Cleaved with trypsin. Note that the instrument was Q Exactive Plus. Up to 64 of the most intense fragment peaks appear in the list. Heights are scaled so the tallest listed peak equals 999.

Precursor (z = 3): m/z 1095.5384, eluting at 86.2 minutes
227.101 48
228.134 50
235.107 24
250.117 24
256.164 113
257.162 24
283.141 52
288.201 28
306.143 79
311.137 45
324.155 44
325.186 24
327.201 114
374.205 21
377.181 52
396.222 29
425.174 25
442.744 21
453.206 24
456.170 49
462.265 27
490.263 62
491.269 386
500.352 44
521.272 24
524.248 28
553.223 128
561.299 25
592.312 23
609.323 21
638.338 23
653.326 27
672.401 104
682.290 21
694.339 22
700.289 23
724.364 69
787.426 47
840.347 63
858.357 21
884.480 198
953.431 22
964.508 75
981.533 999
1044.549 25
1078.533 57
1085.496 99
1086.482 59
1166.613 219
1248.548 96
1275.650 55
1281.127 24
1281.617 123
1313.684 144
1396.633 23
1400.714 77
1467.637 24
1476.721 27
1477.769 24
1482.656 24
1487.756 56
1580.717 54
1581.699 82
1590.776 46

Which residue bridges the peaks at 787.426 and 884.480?
A difference of 97.054 is observed; it matches proline (P), residue mass 97.053.

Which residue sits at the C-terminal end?
It is arginine (R).

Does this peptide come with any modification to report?
Yes. What should be reported: carbamidomethylation on D26.

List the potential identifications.
ALAAYFSPPEGGDFGTLNYFANPPDD[Carbamidomethyl]LVLR
P(correct): 0.85
Alternatives: another sequence or form (prob. 0.15)

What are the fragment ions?
981.533 y8, 491.269 y8²⁺, 1166.613 y10, 884.480 y7, 1313.684 y11, 553.223 PPEGGD internal, 327.201 b4, 256.164 b3, 672.401 y5, 1581.699 b16, 306.143 AAY internal, 964.508 y8-NH3, 724.364 b7, 490.263 b5, 283.141 ANP internal, 228.134 LN internal, 456.170 PEGGD internal, 227.101 PE internal, 787.426 y6, 1590.776 y13, 311.137 YF internal, 324.155 PPE internal, 500.352 y4, 288.201 y2, 462.265 a5, 235.107 AY internal, 694.339 PPDD[Carbamidomethyl]LV internal, 442.744 y7²⁺

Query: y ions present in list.
y2, y4, y5, y6, y7, y8, y10, y11 and y13.